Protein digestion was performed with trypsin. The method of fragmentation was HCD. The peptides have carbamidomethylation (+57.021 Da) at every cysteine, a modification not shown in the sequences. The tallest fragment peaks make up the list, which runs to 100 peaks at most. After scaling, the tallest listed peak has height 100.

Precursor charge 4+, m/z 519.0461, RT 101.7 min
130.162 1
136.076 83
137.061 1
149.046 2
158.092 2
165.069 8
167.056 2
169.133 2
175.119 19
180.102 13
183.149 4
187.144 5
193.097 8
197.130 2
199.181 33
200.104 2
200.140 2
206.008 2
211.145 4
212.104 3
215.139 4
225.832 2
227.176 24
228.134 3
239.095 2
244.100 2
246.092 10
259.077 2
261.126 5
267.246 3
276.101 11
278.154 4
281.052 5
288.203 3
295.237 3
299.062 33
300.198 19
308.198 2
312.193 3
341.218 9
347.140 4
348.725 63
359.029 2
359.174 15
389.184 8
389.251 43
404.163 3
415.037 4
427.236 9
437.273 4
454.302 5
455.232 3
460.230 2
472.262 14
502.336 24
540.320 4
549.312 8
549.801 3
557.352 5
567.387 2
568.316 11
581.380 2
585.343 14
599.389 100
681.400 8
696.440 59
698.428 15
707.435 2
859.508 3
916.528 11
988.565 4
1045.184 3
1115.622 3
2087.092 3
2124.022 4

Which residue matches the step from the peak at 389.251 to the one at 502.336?
Between the peaks lies a gap of 113.085, matching leucine or isoleucine (L/I), for which the residue mass is 113.084.

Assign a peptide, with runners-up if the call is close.
LLMNLILM[+15.9949]QAGYPPITIR (confidence 99%)

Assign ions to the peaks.
y5 at 599.39, Imm-Y at 136.08, y6²⁺ at 348.73, y6 at 696.44, y3 at 389.25, a2 at 199.18, y4 at 502.34, b2 at 227.18, y1 at 175.12, y5²⁺ at 300.20, internal LMN at 359.17, b6 at 698.43, b4 at 472.26, b5 at 585.34, internal M[+15.9949]Q at 276.10, b5-NH3 at 568.32, y8 at 916.53, internal MN at 246.09, internal NLI at 341.22, internal LM[+15.9949]Q at 389.18, b6-NH3 at 681.40, y10-H2O²⁺ at 549.31, a5 at 557.35, internal NLIL at 454.30, internal IT-CO at 187.14, internal LM[+15.9949] at 261.13, internal M[+15.9949]QA at 347.14, internal IT at 215.14, internal PI-CO at 183.15, internal PI at 211.15, internal PIT at 312.19, b4-NH3 at 455.23, y2 at 288.20, y7 at 859.51, y10 at 1115.62, y10-NH3²⁺ at 549.80, internal M[+15.9949]QAG at 404.16, internal NL at 228.13, y5-H2O at 581.38, internal IT-H2O at 197.13, internal QA at 200.10, internal PPI at 308.20, internal NL-CO at 200.14, y1-NH3 at 158.09